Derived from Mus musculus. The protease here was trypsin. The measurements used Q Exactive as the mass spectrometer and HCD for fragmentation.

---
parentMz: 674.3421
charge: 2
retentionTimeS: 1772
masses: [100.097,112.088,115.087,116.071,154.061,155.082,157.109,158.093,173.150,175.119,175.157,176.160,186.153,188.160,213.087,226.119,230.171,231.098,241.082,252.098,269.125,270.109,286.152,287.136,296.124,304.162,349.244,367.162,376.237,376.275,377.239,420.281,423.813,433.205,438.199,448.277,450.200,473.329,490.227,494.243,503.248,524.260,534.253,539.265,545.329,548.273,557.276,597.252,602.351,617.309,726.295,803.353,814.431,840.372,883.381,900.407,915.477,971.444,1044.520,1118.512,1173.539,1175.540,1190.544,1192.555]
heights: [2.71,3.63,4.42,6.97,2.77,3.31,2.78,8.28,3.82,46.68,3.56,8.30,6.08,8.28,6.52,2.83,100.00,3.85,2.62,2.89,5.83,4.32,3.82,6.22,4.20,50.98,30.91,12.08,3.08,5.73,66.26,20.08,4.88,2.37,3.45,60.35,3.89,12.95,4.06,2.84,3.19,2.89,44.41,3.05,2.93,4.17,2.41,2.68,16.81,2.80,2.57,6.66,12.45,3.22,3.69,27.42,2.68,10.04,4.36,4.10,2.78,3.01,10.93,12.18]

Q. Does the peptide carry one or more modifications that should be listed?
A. Yes, the peptide is modified: a TMT 6/10/11-plex tag on the N-terminus.

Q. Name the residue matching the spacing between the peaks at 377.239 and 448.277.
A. Measured gap 71.038 versus residue mass 71.037: a match to alanine (A).

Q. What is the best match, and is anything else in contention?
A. {"(+229.16)-FAPGPDTEER": "99%"}

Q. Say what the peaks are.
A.
intact tag: 230.171
b1: 377.239
b2: 448.277
y2: 304.162
y1: 175.119
y4: 534.253
a1: 349.244
y8: 900.407
a2: 420.281
b4: 602.351
b6: 814.431
int. PGPD: 367.162
y9: 971.444
y1-NH3: 158.093
y7: 803.353
int. PD: 213.087
y2-NH3: 287.136
b8: 1044.520
int. GPD: 270.109
int. TE: 231.098
y2-H2O: 286.152
y8-NH3: 883.381
imm. R-NH3: 112.088
int. PG: 155.082
b3: 545.329
int. APG: 226.119
y1-H2O: 157.109
b7: 915.477
int. PGPDTE: 597.252
y3: 433.205

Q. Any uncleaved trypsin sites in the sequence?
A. No site was missed.

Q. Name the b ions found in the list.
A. b1, b2, b3, b4, b6, b7 and b8.

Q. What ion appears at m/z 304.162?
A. The m/z 304.162 peak is y2, meaning the last 2 residues (ER), charge 1+.

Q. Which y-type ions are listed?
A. y1, y2, y3, y4, y7, y8 and y9.